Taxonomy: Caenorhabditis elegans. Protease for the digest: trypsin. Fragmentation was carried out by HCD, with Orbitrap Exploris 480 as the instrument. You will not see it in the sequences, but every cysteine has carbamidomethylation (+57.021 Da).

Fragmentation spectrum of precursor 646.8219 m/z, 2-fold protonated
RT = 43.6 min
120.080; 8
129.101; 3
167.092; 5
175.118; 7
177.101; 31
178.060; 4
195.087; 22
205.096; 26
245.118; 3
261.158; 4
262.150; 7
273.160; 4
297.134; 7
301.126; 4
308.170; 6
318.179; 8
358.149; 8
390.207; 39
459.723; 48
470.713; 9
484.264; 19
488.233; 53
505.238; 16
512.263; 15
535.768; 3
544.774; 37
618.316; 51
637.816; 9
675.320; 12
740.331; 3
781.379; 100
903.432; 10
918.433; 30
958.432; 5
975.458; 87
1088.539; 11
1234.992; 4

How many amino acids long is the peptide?
11 amino acid residues.

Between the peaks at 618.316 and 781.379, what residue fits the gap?
It works out to 163.063, which fits tyrosine (Y) (residue mass 163.063).

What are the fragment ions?
y1 +R 175.118
y2 +S 262.150
y3 +Q 390.207
y4 +D 505.238
y5 +L 618.316
y6 +Y 781.379
y7 +H 918.433
y7++ 459.723
y8 +G 975.458
y8++ 488.233
y9 +I 1088.539
y9++ 544.774
b2 +GF 205.096
b3 +I 318.179
b5 +GH 512.263
b6 +Y 675.320
b8 +LD 903.432
y8-NH3 958.432
y9-H2O++ 535.768
a2 177.101
a5 484.264
precursor-H2O++ 637.816
internal GH-CO 167.092
internal GH 195.087
internal FI 261.158
internal HY 301.126
internal IGH 308.170
internal GHY 358.149
immonium F 120.080

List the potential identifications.
GFIGHYLDQSR, 0.99

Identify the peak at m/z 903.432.
Assignment for m/z 903.432: b8, i.e. the first 8 residues (GFIGHYLD), charge 1+.

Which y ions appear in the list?
y1, y2, y3, y4, y5, y6, y7, y8 and y9.

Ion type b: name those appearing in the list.
b2, b3, b5, b6 and b8.